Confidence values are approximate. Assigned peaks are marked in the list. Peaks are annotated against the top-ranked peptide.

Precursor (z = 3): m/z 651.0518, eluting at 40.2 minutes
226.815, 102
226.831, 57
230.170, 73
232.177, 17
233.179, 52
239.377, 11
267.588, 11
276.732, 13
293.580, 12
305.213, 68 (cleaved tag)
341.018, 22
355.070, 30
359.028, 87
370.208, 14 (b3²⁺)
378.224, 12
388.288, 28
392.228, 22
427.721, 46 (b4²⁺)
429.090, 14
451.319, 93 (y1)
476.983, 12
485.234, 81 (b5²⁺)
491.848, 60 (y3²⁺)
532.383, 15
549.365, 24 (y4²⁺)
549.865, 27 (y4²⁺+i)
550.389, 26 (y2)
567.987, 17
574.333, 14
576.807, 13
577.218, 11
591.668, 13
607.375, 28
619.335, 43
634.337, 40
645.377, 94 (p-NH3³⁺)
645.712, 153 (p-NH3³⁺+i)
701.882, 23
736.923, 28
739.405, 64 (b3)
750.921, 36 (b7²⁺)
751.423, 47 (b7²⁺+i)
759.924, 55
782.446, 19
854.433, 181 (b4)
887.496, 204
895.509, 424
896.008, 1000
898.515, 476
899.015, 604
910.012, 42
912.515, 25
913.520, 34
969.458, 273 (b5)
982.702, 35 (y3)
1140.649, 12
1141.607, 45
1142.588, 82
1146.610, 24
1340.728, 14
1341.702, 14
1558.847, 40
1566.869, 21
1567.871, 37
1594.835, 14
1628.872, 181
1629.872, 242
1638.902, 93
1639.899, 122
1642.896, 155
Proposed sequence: (+304.21)-YRDDDK(+304.21)VK(+304.21), secure, 99%
Modifications: a TMTpro tag on the N-terminus, a TMTpro tag on K6 and a TMTpro tag on K8
Monoisotopic mass: 1950.1356 Da
Mass error: -1.0 ppm
Bond coverage: 5 of 7
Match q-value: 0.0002
Taxon: Bdellovibrio bacteriovorus
Observed mass: 1950.134 Da

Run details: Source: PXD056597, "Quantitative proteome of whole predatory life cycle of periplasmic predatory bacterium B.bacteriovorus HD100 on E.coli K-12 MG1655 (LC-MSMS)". Sample species: Bdellovibrio bacteriovorus HD100. Experimental condition: strain: HD100 and K-12 MG1655; material: cell pellet; genotype: wild type; medium: Ca/HEPES buffer. Enzymatic digestion was performed using trypsin. Spectra were acquired on Orbitrap Fusion Lumos.